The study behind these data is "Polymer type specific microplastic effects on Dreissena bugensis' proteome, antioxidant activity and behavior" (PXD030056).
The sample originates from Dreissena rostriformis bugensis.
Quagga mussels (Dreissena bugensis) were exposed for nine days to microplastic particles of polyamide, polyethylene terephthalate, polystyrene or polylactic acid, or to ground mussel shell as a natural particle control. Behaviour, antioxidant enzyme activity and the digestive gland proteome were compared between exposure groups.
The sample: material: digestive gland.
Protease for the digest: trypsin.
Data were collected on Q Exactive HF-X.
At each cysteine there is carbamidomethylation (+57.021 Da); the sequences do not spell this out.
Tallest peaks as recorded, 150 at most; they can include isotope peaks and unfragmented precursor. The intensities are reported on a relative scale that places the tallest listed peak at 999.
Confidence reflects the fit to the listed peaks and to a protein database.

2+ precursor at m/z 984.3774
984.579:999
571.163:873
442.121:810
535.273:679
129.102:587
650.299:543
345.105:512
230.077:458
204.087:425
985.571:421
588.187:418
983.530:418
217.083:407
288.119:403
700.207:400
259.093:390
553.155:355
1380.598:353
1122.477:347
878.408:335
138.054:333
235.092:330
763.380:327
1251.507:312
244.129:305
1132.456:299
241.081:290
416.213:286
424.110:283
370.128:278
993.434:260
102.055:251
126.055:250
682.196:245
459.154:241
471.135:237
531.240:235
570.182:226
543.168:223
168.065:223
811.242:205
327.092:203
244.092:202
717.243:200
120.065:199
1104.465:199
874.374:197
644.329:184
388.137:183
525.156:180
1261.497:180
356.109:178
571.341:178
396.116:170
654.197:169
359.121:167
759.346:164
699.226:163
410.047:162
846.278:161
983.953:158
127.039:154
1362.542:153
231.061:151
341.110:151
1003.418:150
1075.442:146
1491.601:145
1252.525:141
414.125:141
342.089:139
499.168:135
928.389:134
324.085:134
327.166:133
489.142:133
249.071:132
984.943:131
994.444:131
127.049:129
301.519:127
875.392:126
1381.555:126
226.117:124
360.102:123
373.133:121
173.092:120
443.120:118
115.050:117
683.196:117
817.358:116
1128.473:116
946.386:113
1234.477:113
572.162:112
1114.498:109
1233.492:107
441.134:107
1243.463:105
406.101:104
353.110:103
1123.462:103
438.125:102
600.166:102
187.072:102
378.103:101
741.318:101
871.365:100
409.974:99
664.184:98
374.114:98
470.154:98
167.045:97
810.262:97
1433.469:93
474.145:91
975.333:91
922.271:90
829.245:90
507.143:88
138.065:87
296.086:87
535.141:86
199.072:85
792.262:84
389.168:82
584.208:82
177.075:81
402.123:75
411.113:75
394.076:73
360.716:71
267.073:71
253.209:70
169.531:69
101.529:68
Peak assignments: b6-NH3 = 571.163, b5-NH3 = 442.121, y5 = 535.273, y6 = 650.299, b4 = 345.105, b3 = 230.077, b6 = 588.187, y2-H2O = 217.083, y3-H2O = 288.119, b7-NH3 = 700.207, int EE = 259.093, y10 = 1122.477, y8 = 878.408, y2 = 235.092, y7 = 763.380, y11 = 1251.507, int DK = 244.129, int EE-H2O = 241.081, int DKTA = 416.213, y9 = 993.434, y1-H2O = 102.055, b5 = 459.154, b6-H2O = 570.182, b4-H2O = 327.092, int NE = 244.092, b7 = 717.243, y1 = 120.065, y10-H2O = 1104.465, int EEE = 388.137, int DNE = 359.121, b7-H2O = 699.226, b8 = 846.278, y12-H2O = 1362.542, int DD = 231.061, int DNE-H2O = 341.110, y13-H2O = 1491.601, int EEDD = 489.142, y9 isotope = 994.444, int EDD = 360.102, int NEE = 373.133, int TA = 173.092, b5-NH3 isotope = 443.120, b2 = 115.050, y11-NH3 = 1234.477, b6-NH3 isotope = 572.162, y11-H2O = 1233.492, b5-H2O = 441.134, int AD = 187.072, b13 = 1433.469, int DDNE = 474.145, b9 = 975.333, b8-NH3 = 829.245, y4-H2O = 389.168, int GDDN = 402.123
Peptide: GGDDNEEEEDDLDKTADT
Chance of being right: 0.99
Molecular formula: C75H114N20O42 | Theoretical neutral mass: 1966.7399 Da | Error: +0.2 ppm | Cleavages seen: 14 of 17 | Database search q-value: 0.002 | Source protein: Myosin motor domain-containing protein (DPMN_026642, A0A9D4RDQ0) | Observed mass: 1966.740 Da | Termini: one end was not made by the enzyme | Residues the ladder does not order: K14-A16